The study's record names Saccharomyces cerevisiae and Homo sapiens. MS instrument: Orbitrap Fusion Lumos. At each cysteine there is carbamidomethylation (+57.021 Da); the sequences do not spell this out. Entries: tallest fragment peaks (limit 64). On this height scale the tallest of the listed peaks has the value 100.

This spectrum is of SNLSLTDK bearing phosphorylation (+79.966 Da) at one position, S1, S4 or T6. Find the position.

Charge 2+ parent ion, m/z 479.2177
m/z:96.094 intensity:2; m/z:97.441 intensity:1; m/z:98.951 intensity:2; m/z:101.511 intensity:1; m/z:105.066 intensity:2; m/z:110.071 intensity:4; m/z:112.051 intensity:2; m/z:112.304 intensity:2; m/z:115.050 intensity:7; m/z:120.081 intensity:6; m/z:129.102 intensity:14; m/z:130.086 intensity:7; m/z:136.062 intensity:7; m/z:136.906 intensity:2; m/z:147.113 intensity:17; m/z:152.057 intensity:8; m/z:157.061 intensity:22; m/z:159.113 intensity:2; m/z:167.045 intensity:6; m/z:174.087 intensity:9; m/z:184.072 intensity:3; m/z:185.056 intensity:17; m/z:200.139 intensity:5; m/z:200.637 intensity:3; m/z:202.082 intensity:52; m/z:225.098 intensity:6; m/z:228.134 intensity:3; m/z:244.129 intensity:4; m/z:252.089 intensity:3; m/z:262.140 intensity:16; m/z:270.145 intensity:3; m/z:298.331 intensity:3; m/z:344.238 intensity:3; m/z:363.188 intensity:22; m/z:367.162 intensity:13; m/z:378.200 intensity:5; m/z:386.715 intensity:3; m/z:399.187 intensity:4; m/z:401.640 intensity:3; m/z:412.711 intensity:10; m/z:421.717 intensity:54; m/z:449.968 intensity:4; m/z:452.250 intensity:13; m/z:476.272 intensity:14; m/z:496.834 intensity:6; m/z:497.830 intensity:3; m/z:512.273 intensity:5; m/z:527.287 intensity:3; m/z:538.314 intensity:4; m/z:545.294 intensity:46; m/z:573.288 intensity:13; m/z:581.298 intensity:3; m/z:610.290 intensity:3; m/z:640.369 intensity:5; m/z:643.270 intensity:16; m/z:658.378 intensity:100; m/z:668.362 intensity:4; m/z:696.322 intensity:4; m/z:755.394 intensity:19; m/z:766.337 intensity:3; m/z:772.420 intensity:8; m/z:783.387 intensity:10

The site of modification is S4; the peptide is SNLS[Phospho]LTDK. Judged by y3 at 363.188 and y4 at 476.272, the fit is to S4 and not to T6. Fits S4, not S1: b2 at 202.082 and y5 at 643.270.

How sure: 0.99
Interpreted peaks:
658.378  y6-H3PO4
202.082  b2
545.294  y5-H3PO4
363.188  y3
147.113  y1
185.056  b2-NH3
643.270  y5
262.140  y2
129.102  y1-H2O
476.272  y4
174.087  a2
772.420  y7-H3PO4
130.086  y1-NH3
200.139  int NL-CO
244.129  y2-H2O
386.715  y7-H3PO4++
228.134  int NL
184.072  b2-H2O